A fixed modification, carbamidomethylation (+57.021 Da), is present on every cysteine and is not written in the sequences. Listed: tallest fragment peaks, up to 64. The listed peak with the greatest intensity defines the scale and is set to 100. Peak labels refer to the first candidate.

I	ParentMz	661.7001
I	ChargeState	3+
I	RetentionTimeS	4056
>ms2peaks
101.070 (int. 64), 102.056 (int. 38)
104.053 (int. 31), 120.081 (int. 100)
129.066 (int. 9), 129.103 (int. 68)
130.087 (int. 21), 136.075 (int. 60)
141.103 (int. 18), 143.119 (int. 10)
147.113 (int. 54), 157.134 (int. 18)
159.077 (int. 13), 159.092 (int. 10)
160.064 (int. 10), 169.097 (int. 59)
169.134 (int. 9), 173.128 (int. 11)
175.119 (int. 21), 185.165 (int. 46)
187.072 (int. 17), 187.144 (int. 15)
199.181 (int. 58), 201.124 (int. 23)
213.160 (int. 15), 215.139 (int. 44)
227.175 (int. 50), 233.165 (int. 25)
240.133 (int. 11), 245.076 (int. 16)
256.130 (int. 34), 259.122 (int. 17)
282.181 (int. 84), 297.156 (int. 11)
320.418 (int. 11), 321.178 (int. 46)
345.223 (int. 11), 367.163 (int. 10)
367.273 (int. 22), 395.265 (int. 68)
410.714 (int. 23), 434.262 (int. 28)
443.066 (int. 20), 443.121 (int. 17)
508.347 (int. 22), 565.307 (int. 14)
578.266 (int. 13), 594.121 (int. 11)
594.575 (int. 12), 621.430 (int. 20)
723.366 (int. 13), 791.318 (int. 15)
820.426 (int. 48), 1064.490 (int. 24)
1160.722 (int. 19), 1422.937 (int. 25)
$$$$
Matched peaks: imm(Q) 101.070 | imm(E) 102.056 | imm(M) 104.053 | y(1)-H2O 129.103 | y(1)-NH3 130.087 | y(1) 147.113 | a(2) 199.181 | b(2) 227.175 | internal PSA 256.130 | internal PAL 282.181 | internal QPA 297.156 | y(3) 321.178 | internal PALL 395.265 | y(8)(2+) 410.714 | y(4) 434.262 | y(5) 565.307 | y(7) 723.366 | y(8) 820.426 | y(10) 1064.490
Top candidate: ILQPALLVADEPSAMLSSK
Posterior probability: 0.90
Other possibilities: none found
Calculated monoisotopic mass: 1982.0758 Da | Precursor error: +1.3 ppm | Share of listed intensity explained: 49% | Cleavages seen: 8 of 18 | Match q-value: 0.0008 | Neutral mass: 1982.078 Da | Order not fixed by the main ion series: Q3-A9, D10-E11, S13-A14

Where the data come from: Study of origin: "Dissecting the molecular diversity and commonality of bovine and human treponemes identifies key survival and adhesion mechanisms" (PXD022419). The proteins underwent trypsin digestion. Spectra were acquired on Q Exactive.